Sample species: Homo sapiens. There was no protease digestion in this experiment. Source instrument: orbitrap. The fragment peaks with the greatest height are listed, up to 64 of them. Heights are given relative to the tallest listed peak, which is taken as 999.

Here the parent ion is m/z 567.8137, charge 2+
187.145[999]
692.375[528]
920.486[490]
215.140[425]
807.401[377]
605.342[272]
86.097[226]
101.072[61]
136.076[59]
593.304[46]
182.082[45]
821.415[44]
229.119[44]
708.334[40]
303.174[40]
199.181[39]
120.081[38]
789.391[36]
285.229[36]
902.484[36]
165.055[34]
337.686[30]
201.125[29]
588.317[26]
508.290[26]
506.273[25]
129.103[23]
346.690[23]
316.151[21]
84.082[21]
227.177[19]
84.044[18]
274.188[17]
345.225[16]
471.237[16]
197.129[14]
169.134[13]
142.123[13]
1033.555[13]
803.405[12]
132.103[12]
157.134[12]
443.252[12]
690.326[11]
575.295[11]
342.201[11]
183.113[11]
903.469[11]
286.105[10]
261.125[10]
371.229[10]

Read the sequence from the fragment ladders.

At charge 2+, a precursor m/z of 567.8137 gives a neutral mass of 1133.613 Da.

y fragments, read from the C-terminus, starting with one water and one proton (19.018):
y2 274.188: +255.170 = a gap (could be R + V, in either order)
y3 345.225: +71.037 = A
y4 508.290: +163.065 = Y
y5 605.342: +97.052 = P
y6 692.375: +87.033 = S
y7 807.401: +115.026 = D
y8 920.486: +113.085 = L/I
From the last y ion to the whole peptide (MH+): 214.13 = a gap (could be L/I + T, in either order)

Reading the b ions from the N-terminus, with a proton (1.007) as the start:
b2 215.140: +214.133 = a gap (could be L/I + T, in either order)
b4 443.252: +228.112 = a gap (could be D + L/I, or E + V, or M + P, in either order)

What the steps support is (214.133 Da)LDSPYA(255.170 Da); they leave the rest open. Leu and Ile weigh the same, so both are written L.

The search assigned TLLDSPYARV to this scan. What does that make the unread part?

The gap of 214.133 is TL, calculated 214.132.
The gap of 255.170 is RV, calculated 255.170.
Calculated mass 1133.608 Da; observed 1133.613 Da.

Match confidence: near certain
Identified fragments:
- 274.19: y2
- 345.23: y3
- 508.29: y4
- 605.34: y5
- 303.17: y5^2
- 692.38: y6
- 346.69: y6^2
- 807.40: y7
- 920.49: y8
- 215.14: b2
- 443.25: b4
- 588.32: y5-NH3
- 337.69: y6-H2O^2
- 789.39: y7-H2O
- 197.13: b2-H2O
- 187.15: a2
- 199.18: internal-LL-CO
- 201.13: internal-LD-CO
- 227.18: internal-LL
- 229.12: internal-LD
- 261.13: internal-PY
- 316.15: internal-LDS
- 342.20: internal-LLD
- 86.10: immonium L/I
- 136.08: immonium Y